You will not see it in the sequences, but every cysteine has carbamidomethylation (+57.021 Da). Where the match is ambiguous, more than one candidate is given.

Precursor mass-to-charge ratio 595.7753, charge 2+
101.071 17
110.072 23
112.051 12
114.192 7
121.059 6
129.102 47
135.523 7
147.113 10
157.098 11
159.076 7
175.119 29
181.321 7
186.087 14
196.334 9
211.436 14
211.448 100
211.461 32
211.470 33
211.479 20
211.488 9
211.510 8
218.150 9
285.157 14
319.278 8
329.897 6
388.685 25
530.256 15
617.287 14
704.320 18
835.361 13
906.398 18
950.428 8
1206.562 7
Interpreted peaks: {"y1": 175.12, "y4": 530.26, "y5": 617.29, "y6": 704.32, "y7": 835.36, "y8": 906.40, "b2": 157.10, "b3": 285.16, "a2": 129.10, "immonium Q": 101.07}
Best match: VGQAMSSPEER
P(correct): 99%
Modifications: none | Molecular formula: C47H79N15O19S | Precursor error: -3.1 ppm | Residues the ladder does not order: V1-G2, P8-E10

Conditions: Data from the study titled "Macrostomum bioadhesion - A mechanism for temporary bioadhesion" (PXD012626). The sample was obtained from Macrostomum lignano. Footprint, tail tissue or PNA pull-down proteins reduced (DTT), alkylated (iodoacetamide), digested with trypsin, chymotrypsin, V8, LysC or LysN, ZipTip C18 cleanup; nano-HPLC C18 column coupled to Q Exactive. Recorded for this sample: strain: DV1. Digest: trypsin. Acquired on Q Exactive with HCD.